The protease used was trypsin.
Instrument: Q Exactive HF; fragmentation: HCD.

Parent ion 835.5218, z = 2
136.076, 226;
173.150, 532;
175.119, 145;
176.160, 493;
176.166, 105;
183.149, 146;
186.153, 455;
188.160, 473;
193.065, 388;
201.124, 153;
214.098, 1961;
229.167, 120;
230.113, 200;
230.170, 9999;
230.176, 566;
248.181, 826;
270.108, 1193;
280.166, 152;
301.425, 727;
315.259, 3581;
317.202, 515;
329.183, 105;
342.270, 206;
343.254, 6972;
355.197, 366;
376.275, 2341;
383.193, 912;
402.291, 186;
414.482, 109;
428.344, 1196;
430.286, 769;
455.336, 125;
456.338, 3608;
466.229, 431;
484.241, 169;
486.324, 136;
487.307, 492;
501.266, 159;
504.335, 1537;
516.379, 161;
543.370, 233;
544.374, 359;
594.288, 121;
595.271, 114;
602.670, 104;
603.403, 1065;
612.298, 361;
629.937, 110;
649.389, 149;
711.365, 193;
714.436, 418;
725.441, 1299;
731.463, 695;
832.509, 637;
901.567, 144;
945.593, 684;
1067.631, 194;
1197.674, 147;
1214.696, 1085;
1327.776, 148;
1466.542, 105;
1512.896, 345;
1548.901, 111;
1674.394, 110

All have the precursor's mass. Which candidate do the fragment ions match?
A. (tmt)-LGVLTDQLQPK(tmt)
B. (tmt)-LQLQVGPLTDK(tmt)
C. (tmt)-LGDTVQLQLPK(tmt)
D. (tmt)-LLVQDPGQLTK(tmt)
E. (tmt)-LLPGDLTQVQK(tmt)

Answer: E
Match counts for b and y ions: 3 for A, 3 for B, 3 for C, 5 for D and 12 for E.

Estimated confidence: confident, 99%
What each peak is:
y1: 376.275
y2: 504.335
y3: 603.403
y4: 731.463
y5: 832.509
y6: 945.593
y9: 1214.696
y10: 1327.776
b1: 343.254
b2: 456.338
b5: 725.441
b8: 1067.631
y2-H2O: 486.324
y2-NH3: 487.307
y4-NH3: 714.436
y9-NH3: 1197.674
a1: 315.259
a2: 428.344
TQ internal: 230.113
PGD internal: 270.108
TQV internal: 329.183
LPGD internal: 383.193
PGDLT internal: 484.241
PGDLTQ internal: 612.298
tag ion: 230.170